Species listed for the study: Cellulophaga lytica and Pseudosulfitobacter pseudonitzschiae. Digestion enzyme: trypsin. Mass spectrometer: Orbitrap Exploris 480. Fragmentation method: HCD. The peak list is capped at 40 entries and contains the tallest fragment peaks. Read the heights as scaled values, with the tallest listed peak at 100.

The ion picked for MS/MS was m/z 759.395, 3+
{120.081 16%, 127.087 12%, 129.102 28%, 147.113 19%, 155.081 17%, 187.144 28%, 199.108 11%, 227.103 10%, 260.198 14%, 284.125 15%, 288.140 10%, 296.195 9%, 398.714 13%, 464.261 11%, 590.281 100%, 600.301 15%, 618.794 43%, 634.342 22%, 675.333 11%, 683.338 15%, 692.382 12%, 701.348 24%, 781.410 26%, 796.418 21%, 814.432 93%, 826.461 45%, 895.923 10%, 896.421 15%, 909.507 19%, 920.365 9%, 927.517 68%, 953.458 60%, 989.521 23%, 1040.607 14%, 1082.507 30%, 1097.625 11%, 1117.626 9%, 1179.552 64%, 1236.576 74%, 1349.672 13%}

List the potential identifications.
#1 AADKDVTILIGPEGDFSSAEIK (very strong, 99%)

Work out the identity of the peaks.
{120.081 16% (imm. F), 127.087 12% (GP-CO internal), 129.102 28% (y1-H2O+), 147.113 19% (y1+), 155.081 17% (GP internal), 187.144 28% (unknown), 199.108 11% (PE-CO internal), 227.103 10% (PE internal), 260.198 14% (y2+), 284.125 15% (GPE internal), 288.140 10% (unknown), 296.195 9% (unknown), 398.714 13% (b8-H2O++), 464.261 11% (b9++), 590.281 100% (y11++), 600.301 15% (b6+), 618.794 43% (y12++), 634.342 22% (y6+), 675.333 11% (y13++), 683.338 15% (b7-H2O+), 692.382 12% (unknown), 701.348 24% (b7+), 781.410 26% (y7+), 796.418 21% (b8-H2O+), 814.432 93% (b8+), 826.461 45% (unknown), 895.923 10% (unknown), 896.421 15% (unknown), 909.507 19% (b9-H2O+), 920.365 9% (unknown), 927.517 68% (b9+), 953.458 60% (y9+), 989.521 23% (unknown), 1040.607 14% (b10+), 1082.507 30% (y10+), 1097.625 11% (b11+), 1117.626 9% (unknown), 1179.552 64% (y11+), 1236.576 74% (y12+), 1349.672 13% (y13+)}

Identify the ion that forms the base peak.
That peak, m/z 590.281, is y11++: the last 11 residues (PEGDFSSAEIK), charge 2+.

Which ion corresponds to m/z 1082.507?
The signal at m/z 1082.507 is annotated y10+: the last 10 residues (EGDFSSAEIK), charge 1+.

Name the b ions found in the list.
b6, b7, b8, b9, b10 and b11.

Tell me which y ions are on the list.
y1, y2, y6, y7, y9, y10, y11, y12 and y13.